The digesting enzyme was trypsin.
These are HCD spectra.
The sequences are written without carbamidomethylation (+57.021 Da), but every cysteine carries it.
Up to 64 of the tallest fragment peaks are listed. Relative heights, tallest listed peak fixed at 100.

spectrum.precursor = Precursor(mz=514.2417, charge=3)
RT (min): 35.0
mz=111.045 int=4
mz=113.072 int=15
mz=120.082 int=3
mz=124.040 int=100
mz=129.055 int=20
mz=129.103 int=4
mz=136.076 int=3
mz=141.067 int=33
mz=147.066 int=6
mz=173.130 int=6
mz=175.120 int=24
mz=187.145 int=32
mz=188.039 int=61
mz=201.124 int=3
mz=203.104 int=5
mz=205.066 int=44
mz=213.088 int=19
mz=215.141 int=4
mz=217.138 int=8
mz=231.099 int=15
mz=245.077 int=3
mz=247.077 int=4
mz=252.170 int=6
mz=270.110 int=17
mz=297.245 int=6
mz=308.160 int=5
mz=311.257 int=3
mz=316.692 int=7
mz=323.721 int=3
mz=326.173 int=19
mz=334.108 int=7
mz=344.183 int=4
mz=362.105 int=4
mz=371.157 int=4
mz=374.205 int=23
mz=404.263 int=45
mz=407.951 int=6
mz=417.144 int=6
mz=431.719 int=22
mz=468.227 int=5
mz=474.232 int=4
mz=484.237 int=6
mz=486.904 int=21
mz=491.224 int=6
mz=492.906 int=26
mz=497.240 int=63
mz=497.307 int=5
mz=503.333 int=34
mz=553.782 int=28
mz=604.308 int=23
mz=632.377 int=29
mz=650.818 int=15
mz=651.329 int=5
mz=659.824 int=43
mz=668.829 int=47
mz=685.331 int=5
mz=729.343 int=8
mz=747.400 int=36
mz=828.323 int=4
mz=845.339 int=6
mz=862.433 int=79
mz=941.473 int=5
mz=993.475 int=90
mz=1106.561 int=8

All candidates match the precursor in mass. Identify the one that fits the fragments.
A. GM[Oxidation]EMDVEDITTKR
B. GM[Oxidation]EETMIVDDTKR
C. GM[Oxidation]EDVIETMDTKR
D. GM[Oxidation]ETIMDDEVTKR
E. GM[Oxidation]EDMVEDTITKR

Best fit: D
Compare the matched b and y ions: 6 for A, 6 for B, 6 for C, 18 for D and 6 for E.

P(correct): 99%
Fragment ions: 993.475 = y8; 862.433 = y7; 497.240 = y8²⁺; 668.829 = y11²⁺; 404.263 = y3; 205.066 = b2; 659.824 = y11-H2O²⁺; 747.400 = y6; 503.333 = y4; 141.067 = b2-CH4SO; 187.145 = int TI-CO; 632.377 = y5; 553.782 = y9²⁺; 492.906 = prec-CH4SO³⁺; 175.120 = y1; 604.308 = y10²⁺; 374.205 = y6²⁺; 431.719 = y7²⁺; 213.088 = int ET-H2O; 326.173 = int ETI-H2O; 270.110 = b3-CH4SO; 231.099 = int ET; 1106.561 = y9; 334.108 = b3; 316.692 = y5²⁺; 173.130 = int VT-CO; 845.339 = b8-CH4SO; 417.144 = b4-H2O; 252.170 = y4²⁺; 491.224 = int M[Oxidation]ETI; 203.104 = int ET-CO; 362.105 = int MDD; 344.183 = int ETI; 371.157 = b4-CH4SO; 215.141 = int TI; 247.077 = int MD; 245.077 = int DE; 201.124 = int VT